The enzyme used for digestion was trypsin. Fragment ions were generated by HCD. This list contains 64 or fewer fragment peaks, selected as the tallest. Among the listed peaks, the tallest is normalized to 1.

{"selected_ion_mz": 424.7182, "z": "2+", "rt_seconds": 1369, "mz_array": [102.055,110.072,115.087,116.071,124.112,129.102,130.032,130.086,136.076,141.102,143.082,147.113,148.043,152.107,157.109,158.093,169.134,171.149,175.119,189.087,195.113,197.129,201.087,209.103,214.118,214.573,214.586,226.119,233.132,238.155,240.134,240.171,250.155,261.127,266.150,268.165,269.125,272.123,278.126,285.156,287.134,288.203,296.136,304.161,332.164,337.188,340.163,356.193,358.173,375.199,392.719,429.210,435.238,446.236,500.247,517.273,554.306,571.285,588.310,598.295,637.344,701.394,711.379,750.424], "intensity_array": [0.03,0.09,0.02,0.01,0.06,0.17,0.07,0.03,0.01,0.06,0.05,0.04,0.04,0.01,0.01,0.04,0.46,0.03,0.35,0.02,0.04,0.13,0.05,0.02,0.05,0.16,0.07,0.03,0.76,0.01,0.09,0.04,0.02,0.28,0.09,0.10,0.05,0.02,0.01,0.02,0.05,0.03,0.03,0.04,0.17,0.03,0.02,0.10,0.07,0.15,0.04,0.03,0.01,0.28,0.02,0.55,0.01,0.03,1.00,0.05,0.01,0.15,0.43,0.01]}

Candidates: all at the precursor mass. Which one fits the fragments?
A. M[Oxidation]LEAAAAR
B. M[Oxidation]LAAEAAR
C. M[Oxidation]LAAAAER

C, M[Oxidation]LAAAAER.

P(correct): 0.99
Peak assignments: 175.119 [y1], 304.161 [y2], 375.199 [y3], 446.236 [y4], 517.273 [y5], 588.310 [y6], 701.394 [y7], 261.127 [b2], 332.164 [b3], 157.109 [y1-H2O], 158.093 [y1-NH3], 287.134 [y2-NH3], 358.173 [y3-NH3], 429.210 [y4-NH3], 500.247 [y5-NH3], 571.285 [y6-NH3], 197.129 [b2-CH4SO], 268.165 [b3-CH4SO], 233.132 [a2], 392.719 [p-CH4SO^2+], 115.087 [AA-CO internal], 143.082 [AA internal], 201.087 [AE internal], 214.118 [AAA internal], 272.123 [AAE internal], 285.156 [AAAA internal], 102.055 [imm. E]